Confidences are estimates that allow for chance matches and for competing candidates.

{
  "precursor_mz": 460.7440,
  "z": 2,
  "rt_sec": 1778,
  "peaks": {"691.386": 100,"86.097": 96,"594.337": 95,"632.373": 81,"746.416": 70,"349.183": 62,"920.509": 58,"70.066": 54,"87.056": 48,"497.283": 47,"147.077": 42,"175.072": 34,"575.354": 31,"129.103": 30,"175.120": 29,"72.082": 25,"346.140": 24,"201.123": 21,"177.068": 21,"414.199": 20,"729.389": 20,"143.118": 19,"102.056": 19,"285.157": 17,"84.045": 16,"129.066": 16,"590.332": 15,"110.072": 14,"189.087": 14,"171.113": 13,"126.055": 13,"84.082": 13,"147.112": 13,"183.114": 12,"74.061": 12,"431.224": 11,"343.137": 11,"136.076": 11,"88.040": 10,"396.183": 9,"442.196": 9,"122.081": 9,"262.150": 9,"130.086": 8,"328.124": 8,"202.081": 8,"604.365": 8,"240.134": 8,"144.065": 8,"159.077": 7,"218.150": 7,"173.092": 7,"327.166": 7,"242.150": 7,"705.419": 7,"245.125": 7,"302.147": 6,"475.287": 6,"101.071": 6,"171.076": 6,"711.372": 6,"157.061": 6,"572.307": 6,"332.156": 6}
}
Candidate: SSNGIISSR (firm, 99%)
Elemental formula: C36H65N13O15
Error: +1.2 ppm
From protein: Elongation factor-like GTPase 1 (EFL1, Q7Z2Z2)
Location: 41-49
Organism: Homo sapiens
Identified fragments:
175.120 → y_1
262.150 → y_2
349.183 → y_3
575.354 → y_5
632.373 → y_6
746.416 → y_7
175.072 → b_2
346.140 → b_4
572.307 → b_6
245.125 → y_2-NH3
332.156 → y_3-NH3
729.389 → y_7-NH3
157.061 → b_2-H2O
328.124 → b_4-H2O
442.196 → b_5-NH3
147.077 → a_2
285.157 → NGI internal
86.097 → Imm-L/I
87.056 → Imm-N

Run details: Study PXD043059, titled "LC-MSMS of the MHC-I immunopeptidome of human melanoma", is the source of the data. Taxon: Homo sapiens. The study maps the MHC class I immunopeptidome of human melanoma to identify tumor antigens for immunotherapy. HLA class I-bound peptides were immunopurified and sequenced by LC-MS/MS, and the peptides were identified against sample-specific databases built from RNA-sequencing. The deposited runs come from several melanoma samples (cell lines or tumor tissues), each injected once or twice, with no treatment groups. Experimental condition: extract: MHC class I immunoprecipitated peptides. Digestion: none; peptides measured without protease treatment. The measurements were made on orbitrap.